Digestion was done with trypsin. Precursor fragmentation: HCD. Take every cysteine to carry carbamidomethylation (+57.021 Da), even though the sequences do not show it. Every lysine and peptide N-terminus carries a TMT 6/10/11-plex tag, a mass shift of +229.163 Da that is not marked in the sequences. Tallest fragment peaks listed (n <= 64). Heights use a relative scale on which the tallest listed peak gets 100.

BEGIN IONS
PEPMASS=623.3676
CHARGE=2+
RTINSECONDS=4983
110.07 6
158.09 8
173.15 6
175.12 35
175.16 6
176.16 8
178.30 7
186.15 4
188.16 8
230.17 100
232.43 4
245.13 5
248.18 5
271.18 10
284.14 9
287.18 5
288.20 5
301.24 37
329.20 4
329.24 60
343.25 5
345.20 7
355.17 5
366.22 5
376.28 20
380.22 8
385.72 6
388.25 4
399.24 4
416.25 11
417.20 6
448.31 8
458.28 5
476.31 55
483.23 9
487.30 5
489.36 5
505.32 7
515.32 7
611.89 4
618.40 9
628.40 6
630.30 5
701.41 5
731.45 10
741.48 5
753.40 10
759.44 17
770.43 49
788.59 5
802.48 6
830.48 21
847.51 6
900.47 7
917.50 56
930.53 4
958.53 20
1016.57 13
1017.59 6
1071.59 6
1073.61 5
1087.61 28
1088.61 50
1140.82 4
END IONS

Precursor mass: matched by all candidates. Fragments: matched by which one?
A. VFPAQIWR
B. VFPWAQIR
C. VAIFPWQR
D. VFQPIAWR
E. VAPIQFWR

Choice B (VFPWAQIR).

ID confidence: confident, 98%
Peak annotations: {"158.09": "y1-NH3", "175.12": "y1", "230.17": "intact tag", "245.13": "int FP", "271.18": "y2-NH3", "284.14": "int PW", "288.20": "y2", "301.24": "a1", "329.24": "b1", "355.17": "int PWA", "385.72": "y6²⁺", "399.24": "y3-NH3", "448.31": "a2", "476.31": "b2", "483.23": "int PWAQ", "487.30": "y4", "753.40": "y6-NH3", "759.44": "b4", "770.43": "y6", "802.48": "a5", "830.48": "b5", "900.47": "y7-NH3", "917.50": "y7", "958.53": "b6"}